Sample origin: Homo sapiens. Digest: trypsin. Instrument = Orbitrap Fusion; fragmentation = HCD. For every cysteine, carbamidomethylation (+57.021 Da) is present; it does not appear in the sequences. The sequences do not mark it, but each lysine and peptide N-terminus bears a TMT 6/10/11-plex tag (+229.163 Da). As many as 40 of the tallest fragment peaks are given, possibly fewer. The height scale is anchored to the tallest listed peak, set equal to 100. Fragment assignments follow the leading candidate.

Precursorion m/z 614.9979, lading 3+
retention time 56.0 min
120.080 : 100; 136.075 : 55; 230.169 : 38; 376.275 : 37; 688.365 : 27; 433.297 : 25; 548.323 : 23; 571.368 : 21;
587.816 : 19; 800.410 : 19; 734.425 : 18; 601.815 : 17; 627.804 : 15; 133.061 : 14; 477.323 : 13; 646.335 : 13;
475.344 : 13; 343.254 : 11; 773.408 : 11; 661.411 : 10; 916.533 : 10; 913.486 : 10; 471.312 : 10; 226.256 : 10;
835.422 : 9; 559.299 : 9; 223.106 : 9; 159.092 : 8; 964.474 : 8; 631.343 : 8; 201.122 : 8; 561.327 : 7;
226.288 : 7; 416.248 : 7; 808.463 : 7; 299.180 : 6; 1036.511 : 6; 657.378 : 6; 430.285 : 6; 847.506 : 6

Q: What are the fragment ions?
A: 376.275 is y1 +K, 433.297 is y2 +G, 548.323 is y3 +N(deam), 661.411 is y4 +I, 471.312 is b3 +AAV, 631.343 is b4 +C, 688.365 is b5 +G, 964.474 is b7 +FE, 120.080 is Imm-F, 230.169 is whole tag

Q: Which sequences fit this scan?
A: AAVCGFEAFIN(deam)GK
Confidence: almost certain

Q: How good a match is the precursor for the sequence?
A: With a calculated m/z of 614.9990, the error comes to -1.8 ppm.

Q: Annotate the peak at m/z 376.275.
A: The peak at m/z 376.275 is assigned to y1, which represents the last residue (K), charge 1+.